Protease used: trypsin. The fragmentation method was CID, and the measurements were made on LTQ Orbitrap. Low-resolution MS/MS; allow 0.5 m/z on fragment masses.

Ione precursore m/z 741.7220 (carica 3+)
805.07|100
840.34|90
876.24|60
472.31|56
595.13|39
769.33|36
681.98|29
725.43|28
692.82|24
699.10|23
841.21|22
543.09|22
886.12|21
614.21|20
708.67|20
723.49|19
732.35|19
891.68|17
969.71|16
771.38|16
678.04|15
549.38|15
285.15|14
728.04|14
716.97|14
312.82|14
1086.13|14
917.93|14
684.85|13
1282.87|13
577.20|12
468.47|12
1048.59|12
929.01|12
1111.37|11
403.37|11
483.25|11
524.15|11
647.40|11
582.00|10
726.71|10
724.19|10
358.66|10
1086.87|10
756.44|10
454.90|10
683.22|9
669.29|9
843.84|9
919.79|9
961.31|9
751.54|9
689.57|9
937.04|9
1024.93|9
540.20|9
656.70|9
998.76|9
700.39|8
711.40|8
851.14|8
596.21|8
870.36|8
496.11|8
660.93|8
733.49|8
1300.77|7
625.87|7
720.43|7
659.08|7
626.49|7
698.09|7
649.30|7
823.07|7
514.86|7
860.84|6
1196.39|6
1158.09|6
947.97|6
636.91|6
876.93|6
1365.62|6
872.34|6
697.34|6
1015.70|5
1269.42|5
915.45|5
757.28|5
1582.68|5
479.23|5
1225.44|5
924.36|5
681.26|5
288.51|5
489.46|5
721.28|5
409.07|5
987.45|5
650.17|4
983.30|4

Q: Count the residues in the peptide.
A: 26 residues long.

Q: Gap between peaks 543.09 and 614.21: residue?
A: The peaks are 71.12 apart, matching alanine (A) with residue mass 71.04.

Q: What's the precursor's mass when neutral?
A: Take the m/z, subtract 1.00728, multiply what remains by 3, and you get 2222.144 Da.

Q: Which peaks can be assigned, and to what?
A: b4 = 285.15, y4 = 472.31, b7 = 524.15, y5 = 543.09, b8-H2O = 577.20, b8 = 595.13, b8 isotope = 596.21, y6 = 614.21, b17 2+ = 684.85, y15 2+ = 692.82, b18-H2O 2+ = 725.43, y16 2+ = 728.04, y8 = 756.44, y8 isotope = 757.28, b10 = 769.33, y17 2+ = 771.38, b20 2+ = 805.07, b11 = 840.34, b11 isotope = 841.21, b22 2+ = 876.24, y20 2+ = 886.12, b23-H2O 2+ = 924.36, b16 = 1269.42, y15-H2O = 1365.62

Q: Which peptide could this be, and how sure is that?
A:
  AAAAPAAASSAPTSSGVVAAAANPNK (99%)

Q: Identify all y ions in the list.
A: y4, y5, y6, y8, y15, y16, y17 and y20.

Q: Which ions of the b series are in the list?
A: b4, b7, b8, b10, b11, b16, b17, b20 and b22.